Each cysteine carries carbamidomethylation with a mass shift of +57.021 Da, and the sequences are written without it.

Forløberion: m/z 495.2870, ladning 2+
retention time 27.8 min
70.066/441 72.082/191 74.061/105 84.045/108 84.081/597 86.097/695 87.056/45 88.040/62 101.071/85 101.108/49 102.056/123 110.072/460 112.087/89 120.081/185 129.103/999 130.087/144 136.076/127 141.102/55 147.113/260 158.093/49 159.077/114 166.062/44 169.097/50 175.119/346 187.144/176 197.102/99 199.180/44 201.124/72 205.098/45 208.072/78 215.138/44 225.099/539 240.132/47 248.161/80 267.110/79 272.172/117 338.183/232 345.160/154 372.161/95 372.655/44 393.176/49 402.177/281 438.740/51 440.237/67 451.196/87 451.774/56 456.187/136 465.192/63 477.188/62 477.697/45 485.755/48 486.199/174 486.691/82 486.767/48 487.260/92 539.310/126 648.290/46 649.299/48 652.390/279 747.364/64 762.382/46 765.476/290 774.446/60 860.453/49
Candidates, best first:
1. SHLIVHQR [85%]
2. SHLLVHQR [15%]
Mass alone cannot separate the I and L versions.
Modifications: none
Chemical formula: C43H72N16O11
Calculated mass: 988.5566 Da
Precursor mass error: +2.8 ppm
Measured neutral mass: 988.559 Da
Order taken from the database: H6-Q7
Identified fragments, taking the likeliest candidate:
86.097 imm. L/I
225.099 b(2)
110.072 imm. H
175.119 y(1)
765.476 y(6)
652.390 y(5)
338.183 b(3)
72.082 imm. V
539.310 y(4)
84.045 imm. Q-NH3
197.102 a(2)
112.087 imm. R-NH3
101.071 imm. Q
440.237 y(3)
451.774 y(7)++
158.093 y(1)-NH3

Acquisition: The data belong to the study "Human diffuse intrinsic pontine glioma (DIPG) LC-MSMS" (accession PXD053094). Organism(s): Homo sapiens. The sample: material: anti-Flag immunoprecipitate from whole-cell lysate; extract: Flag affinity pull-down, SDS-PAGE gel bands. Digestion enzyme: trypsin. Measured on Q Exactive HF (HCD).